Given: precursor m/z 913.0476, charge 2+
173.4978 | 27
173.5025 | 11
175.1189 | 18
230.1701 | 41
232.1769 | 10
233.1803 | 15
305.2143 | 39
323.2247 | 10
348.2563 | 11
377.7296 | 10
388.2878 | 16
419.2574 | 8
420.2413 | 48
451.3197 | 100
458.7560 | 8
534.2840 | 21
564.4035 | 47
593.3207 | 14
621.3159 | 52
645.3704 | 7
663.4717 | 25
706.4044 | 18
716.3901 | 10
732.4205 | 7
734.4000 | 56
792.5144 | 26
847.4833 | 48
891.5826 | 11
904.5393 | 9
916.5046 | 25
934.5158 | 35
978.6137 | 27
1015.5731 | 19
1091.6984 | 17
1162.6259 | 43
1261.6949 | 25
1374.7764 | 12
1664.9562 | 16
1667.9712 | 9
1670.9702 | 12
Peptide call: (+304.21)-DNSILSVEVIK(+304.21) [confident]
PTMs: a TMTpro tag on the N-terminus and a TMTpro tag on K11 | Molecular formula: C69[13C]14H143N15[15N]4O25 | Share of listed intensity explained: 75% | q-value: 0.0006 | Precursor neutral mass: 1824.081 Da
Annotated peaks:
intact tag	305.2143
b1	420.2413
y1	451.3197
b2	534.2840
y2	564.4035
a3	593.3207
b3	621.3159
y3	663.4717
a4	706.4044
b4-H2O	716.3901
b4	734.4000
y4	792.5144
b5	847.4833
y5	891.5826
parent-NH3^2+	904.5393
b6-H2O	916.5046
b6	934.5158
y6	978.6137
b7-H2O	1015.5731
y7	1091.6984
b8	1162.6259
b9	1261.6949
b10	1374.7764

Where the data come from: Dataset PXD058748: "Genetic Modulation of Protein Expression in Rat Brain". The sample material stems from Rattus norvegicus. Experimental condition: material: whole brain. Digested with trypsin. MS/MS on Orbitrap Fusion, fragmentation by HCD.